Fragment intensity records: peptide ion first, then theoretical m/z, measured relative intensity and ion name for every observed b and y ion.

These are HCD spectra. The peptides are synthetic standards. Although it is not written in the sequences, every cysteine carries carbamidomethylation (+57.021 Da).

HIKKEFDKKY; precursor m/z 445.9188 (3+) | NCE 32
- 182.081	999 "y1"
- 251.150	672 "b2"
- 513.790	491 "b8^2+"
- 449.743	475 "b7^2+"
- 577.838	442 "b9^2+"
- 254.174	426 "b4^2+"
- 318.695	393 "b5^2+"
- 310.176	311 "y2"
- 438.271	311 "y3"
- 543.303	246 "y8^2+"
- 599.845	246 "y9^2+"
- 392.229	197 "b6^2+"
- 350.687	147 "y5^2+"
- 700.366	147 "y5"
- 553.298	115 "y4"
- 479.256	98 "y7^2+"
- 898.478	98 "b7"
- 379.245	82 "b3"
- 415.208	65 "y6^2+"
- 829.409	65 "y6"
- 507.340	49 "b4"
- 636.383	49 "b5"
- 957.504	49 "y7"
- 1026.573	49 "b8"
- 783.451	33 "b6"

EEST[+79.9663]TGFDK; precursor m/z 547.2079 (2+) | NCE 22
- 835.323	999 "y7"
- 418.165	719 "y7^2+"
- 466.230	430 "y4"
- 259.092	370 "b2"
- 262.140	330 "y2"
- 147.113	260 "y1"
- 748.291	230 "y6"
- 374.649	90 "y6^2+"
- 409.208	80 "y3"
- 482.687	50 "y8^2+"
- 964.366	40 "y8"

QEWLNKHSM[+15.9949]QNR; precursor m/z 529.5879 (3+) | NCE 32
- 665.328	999 "y10^2+"
- 515.746	964 "y8^2+"
- 572.288	775 "y9^2+"
- 651.288	568 "y5"
- 788.347	465 "y6"
- 394.677	413 "y6^2+"
- 175.119	344 "y1"
- 417.220	258 "y3"
- 458.725	241 "y7^2+"
- 258.108	207 "b2"
- 564.256	172 "y4"
- 729.849	172 "y11^2+"
- 1030.485	69 "y8"
- 557.272	52 "b4"